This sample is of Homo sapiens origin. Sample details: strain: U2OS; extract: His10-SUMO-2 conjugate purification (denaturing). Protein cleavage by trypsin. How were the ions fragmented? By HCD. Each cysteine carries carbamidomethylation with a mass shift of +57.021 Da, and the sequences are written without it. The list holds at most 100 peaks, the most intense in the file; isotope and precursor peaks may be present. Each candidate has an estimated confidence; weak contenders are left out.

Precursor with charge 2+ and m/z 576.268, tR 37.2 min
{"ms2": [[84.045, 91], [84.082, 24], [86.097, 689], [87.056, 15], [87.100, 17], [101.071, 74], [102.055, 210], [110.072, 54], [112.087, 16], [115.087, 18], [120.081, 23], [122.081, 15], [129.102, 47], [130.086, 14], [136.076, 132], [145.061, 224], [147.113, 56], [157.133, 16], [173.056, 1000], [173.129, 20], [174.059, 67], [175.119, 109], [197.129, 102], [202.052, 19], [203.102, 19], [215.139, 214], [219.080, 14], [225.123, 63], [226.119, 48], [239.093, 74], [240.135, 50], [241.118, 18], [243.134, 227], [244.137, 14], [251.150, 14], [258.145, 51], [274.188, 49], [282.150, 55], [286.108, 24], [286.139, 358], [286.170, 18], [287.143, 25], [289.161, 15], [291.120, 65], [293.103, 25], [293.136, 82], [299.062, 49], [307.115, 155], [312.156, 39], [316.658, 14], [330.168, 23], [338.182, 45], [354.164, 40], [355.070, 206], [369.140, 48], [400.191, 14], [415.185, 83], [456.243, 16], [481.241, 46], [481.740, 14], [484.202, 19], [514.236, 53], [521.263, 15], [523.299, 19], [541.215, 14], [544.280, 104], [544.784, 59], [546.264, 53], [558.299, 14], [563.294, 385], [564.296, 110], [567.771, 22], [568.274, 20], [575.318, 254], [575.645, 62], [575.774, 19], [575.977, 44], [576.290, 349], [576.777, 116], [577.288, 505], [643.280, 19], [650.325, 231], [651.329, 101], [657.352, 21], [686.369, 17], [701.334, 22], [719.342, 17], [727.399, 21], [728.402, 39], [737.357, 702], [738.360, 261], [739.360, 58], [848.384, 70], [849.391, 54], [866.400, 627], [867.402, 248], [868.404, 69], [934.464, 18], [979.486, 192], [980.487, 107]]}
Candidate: [Carbamyl]-EIESSPQYR
Confidence in the match: high
Mods: carbamylation on the N-terminus
Elemental formula: C48H74N14O19
Calculated mass: 1150.5255 Da
Share of listed intensity explained: 69%
Observed mass: 1150.521 Da
Order taken from the database: P6-Q7
Assigned peaks: 175.119 y1, 338.182 y2, 563.294 y4, 282.150 y4++, 650.325 y5, 737.357 y6, 866.400 y7, 979.486 y8, 173.056 b1, 286.139 b2, 415.185 b3, 546.264 y4-NH3, 316.658 y5-H2O++, 719.342 y6-H2O, 848.384 y7-H2O, 481.241 y8-H2O++, 484.202 b4-H2O, 145.061 a1, 258.145 a2, 215.139 int IE-CO, 225.123 int IE-H2O, 226.119 int PQ, 243.134 int IE, 312.156 int IES-H2O, 330.168 int IES, 84.045 imm(E-H2O), 86.097 imm(L/I), 101.071 imm(Q), 102.055 imm(E), 112.087 imm(R-NH3), 136.076 imm(Y), 87.100 imm(L/I) 13C, 174.059 b1 13C, 244.137 int IE 13C, 287.143 b2 13C, 481.740 y8-H2O++ 13C, 564.296 y4 13C, 651.329 y5 13C, 738.360 y6 13C, 739.360 y6 13C2, 849.391 y7-H2O 13C, 867.402 y7 13C, 868.404 y7 13C2, 980.487 y8 13C